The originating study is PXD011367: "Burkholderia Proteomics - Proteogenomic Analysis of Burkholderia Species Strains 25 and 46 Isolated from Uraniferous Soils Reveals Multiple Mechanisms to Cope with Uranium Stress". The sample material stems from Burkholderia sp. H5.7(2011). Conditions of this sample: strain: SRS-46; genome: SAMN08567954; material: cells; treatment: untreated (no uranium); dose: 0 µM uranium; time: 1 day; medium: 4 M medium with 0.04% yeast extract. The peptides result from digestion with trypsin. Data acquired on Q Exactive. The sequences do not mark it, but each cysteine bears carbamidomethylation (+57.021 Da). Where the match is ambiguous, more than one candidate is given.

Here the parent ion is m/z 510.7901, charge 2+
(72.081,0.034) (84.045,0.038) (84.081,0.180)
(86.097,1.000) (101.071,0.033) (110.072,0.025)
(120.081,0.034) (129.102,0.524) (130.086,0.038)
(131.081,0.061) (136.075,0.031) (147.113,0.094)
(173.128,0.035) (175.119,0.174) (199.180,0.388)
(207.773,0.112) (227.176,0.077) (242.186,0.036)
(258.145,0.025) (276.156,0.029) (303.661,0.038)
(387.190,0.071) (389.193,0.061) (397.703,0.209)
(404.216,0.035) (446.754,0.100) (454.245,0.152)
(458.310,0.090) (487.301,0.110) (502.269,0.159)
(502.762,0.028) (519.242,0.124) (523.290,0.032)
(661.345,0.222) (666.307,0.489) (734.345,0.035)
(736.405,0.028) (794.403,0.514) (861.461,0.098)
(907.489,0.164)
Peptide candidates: {"ILKFDQEK": "almost certain"}
Mods: none | Mass error: +0.5 ppm | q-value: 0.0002 | Residues the ladder does not order: none
Labelled peaks: immonium L/I (86.097); y1-H2O (129.102); y6 (794.403); y5 (666.307); a2 (199.180); y6++ (397.703); immonium K-NH3 (84.081); y7 (907.489); precursor-NH3++ (502.269); y7++ (454.245); y4 (519.242); y1 (147.113); b2 (227.176); y3-NH3 (387.190); y6-NH3++ (389.193); y1-NH3 (130.086); immonium E-H2O (84.045); LK internal (242.186); y3 (404.216); immonium F (120.081); immonium Q (101.071); y2 (276.156); y2-H2O (258.145)